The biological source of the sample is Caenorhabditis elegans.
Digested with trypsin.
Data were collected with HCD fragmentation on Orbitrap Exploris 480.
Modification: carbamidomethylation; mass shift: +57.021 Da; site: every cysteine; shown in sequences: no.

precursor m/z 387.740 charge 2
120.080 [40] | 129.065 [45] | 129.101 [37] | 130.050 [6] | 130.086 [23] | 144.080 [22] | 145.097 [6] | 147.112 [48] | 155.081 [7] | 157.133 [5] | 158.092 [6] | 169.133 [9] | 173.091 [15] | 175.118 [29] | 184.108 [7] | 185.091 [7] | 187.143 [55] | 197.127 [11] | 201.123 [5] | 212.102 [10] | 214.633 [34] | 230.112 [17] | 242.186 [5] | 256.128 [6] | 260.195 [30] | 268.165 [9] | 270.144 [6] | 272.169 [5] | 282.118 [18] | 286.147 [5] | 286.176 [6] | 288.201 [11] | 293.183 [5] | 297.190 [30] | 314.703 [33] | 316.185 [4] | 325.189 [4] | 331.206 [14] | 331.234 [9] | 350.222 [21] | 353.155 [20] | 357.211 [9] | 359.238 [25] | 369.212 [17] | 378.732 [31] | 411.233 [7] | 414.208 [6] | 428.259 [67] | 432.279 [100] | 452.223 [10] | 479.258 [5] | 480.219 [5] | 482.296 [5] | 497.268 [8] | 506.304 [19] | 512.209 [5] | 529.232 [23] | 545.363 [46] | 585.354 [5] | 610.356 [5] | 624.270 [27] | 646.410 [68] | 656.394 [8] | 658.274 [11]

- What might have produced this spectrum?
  {"GATITALK": "almost certain"}

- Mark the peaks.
  129.065 b2, 129.101 y1-18, 130.086 y1-17, 145.097 internal AT-28, 147.112 y1, 155.081 internal AT-18, 173.091 internal AT, 212.102 b3-18, 230.112 b3, 242.186 y2-18, 260.195 y2, 268.165 internal ATI-18, 286.176 internal ATI, 314.703 y6-18^2, 316.185 internal TIT, 325.189 b4-18, 331.234 y3, 350.222 y7-18^2, 378.732 p-18^2, 432.279 y4, 497.268 b6-18, 545.363 y5, 610.356 b7-18, 646.410 y6

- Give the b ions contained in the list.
  b2 and b3.

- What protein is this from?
  K Homology domain-containing protein (vgln-1, Q17832), residues 1026 to 1033.